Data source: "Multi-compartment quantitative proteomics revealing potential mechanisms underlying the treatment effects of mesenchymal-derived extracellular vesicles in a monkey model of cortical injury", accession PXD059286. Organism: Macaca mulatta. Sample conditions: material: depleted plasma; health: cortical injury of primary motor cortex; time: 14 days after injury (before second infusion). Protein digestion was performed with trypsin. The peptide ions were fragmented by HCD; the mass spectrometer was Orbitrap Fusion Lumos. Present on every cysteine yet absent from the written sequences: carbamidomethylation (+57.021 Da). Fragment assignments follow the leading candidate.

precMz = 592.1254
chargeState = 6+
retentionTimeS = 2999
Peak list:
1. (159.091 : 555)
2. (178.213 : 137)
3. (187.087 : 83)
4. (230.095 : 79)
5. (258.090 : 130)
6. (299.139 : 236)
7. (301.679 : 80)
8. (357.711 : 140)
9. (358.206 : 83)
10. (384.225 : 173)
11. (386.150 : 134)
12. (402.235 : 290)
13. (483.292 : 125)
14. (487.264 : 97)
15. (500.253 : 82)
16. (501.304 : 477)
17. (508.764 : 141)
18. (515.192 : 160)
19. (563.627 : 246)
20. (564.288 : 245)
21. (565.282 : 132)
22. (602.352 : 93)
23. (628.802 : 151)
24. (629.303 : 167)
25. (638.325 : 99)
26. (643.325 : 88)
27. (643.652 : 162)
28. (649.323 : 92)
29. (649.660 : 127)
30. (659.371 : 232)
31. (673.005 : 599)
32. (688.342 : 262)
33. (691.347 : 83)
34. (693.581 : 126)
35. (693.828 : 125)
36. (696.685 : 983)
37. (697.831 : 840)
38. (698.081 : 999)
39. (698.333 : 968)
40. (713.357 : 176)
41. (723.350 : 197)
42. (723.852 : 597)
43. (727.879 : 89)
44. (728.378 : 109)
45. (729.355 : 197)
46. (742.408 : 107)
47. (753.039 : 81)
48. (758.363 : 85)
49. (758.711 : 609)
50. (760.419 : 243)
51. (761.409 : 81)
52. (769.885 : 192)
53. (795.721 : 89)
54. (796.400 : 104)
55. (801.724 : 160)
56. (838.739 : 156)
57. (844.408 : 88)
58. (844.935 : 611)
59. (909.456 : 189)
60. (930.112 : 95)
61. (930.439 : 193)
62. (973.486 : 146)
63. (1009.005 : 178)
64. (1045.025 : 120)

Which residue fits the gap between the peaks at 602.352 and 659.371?
That is a gap of 57.019, so it matches glycine (G) (residue mass 57.021).

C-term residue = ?
Residue: arginine (R).

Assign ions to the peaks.
487.264 -> y4 | 713.357 -> y6 | 727.879 -> y12^2 | 844.935 -> y14^2 | 563.627 -> y14^3 | 909.456 -> y15^2 | 973.486 -> y16^2 | 649.323 -> y16^3 | 1009.005 -> y17^2 | 673.005 -> y17^3 | 696.685 -> y18^3 | 758.711 -> y19^3 | 801.724 -> y20^3 | 844.408 -> y21^3 | 930.112 -> y23^3 | 402.235 -> b4 | 501.304 -> b5 | 602.352 -> b6 | 301.679 -> b6^2 | 659.371 -> b7 | 760.419 -> b8 | 930.439 -> b17^2 | 384.225 -> b4-18 | 483.292 -> b5-18 | 742.408 -> b8-18 | 500.253 -> b10-18^2 | 628.802 -> b12-18^2 | 230.095 -> internal PC-28 | 258.090 -> internal PC | 386.150 -> internal PCQ | 515.192 -> internal PCQE | 159.091 -> imm. W | 629.303 -> b12-18^2 M+1 | 649.660 -> y16^3 M+1 | 728.378 -> y12^2 M+1

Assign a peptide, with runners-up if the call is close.
#1 KATTVTGTPCQEWAAQEPHSHRIFTPETNPR (0.99)